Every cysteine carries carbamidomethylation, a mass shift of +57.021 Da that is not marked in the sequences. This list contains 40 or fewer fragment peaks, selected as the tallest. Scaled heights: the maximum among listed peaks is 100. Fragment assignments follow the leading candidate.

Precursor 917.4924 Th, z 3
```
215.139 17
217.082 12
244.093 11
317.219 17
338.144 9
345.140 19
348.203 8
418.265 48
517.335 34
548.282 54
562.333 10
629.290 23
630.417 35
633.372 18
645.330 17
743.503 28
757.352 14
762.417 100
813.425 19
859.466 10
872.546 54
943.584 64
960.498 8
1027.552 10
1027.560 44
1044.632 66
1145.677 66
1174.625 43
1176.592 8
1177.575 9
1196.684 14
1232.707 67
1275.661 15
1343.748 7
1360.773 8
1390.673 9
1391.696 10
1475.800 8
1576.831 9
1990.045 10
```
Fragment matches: 215.139: b2, 217.082: int(TD), 244.093: int(DQ), 317.219: y3, 338.144: int(HAE), 345.140: int(TDQ), 348.203: int(PIH), 418.265: y4, 517.335: y5, 548.282: int(PIHAE), 562.333: b5, 629.290: int(PPAFTD), 630.417: y6, 633.372: b6, 743.503: y7, 762.417: b7, 859.466: b8, 872.546: y8, 943.584: y9, 1027.560: b10, 1044.632: y10, 1145.677: y11, 1174.625: b11, 1232.707: y12, 1275.661: b12, 1343.748: y13-NH3, 1360.773: y13, 1475.800: y14, 1576.831: y15
Proposed sequence: TLPIHAEPPAFTDQSTTAEILVTGIK - confident
Theoretical neutral mass: 2749.4538 Da
Precursor error: +0.6 ppm
From protein: ATP synthase subunit beta (BJF96_g6246, A0A2J8CRE1)
Species: Verticillium dahliae
Stretches of unproven order: T1-L2, P3-H5, P9-A10, G24-K26

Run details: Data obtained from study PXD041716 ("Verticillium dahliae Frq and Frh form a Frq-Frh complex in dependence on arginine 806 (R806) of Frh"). Source organism: Verticillium dahliae JR2. Digested with trypsin. Run on Q Exactive HF. The software merged each recognised isotope cluster into one peak at charge 1.